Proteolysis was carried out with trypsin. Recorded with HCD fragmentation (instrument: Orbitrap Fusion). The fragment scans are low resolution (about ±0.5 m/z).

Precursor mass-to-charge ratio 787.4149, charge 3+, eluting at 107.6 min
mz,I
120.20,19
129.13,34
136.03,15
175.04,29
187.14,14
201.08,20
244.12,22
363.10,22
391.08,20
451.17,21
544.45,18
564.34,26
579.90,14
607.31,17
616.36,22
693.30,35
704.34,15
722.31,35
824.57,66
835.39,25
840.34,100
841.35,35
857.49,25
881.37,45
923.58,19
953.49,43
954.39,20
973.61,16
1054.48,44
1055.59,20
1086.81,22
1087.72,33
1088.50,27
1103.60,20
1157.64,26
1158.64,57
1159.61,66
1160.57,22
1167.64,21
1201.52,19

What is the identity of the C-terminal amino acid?
R, arginine.

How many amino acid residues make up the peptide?
Residues: 22.

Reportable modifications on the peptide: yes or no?
No modifications to list.

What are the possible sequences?
KVIAGFAGGTADAFTLFELFER
Estimated probability: 0.99

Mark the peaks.
| m/z | ion |
|---|---|
| 120.20 | F immonium |
| 175.04 | y(1) |
| 451.17 | y(3) |
| 564.34 | y(4) |
| 616.36 | b(6) |
| 693.30 | y(5) |
| 704.34 | b(15)++ |
| 840.34 | y(6) |
| 841.35 | y(6) isotope |
| 953.49 | y(7) |
| 954.39 | y(7) isotope |
| 973.61 | b(11) |
| 1054.48 | y(8) |
| 1055.59 | y(8) isotope |
| 1159.61 | b(13) |
| 1160.57 | b(13) isotope |
| 1201.52 | y(9) |

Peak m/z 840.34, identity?
The identity of the m/z 840.34 peak is y(6): the last 6 residues (FELFER), charge 1+.

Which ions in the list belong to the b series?
b6, b11, b13 and b15.

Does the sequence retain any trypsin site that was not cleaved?
1, after K1.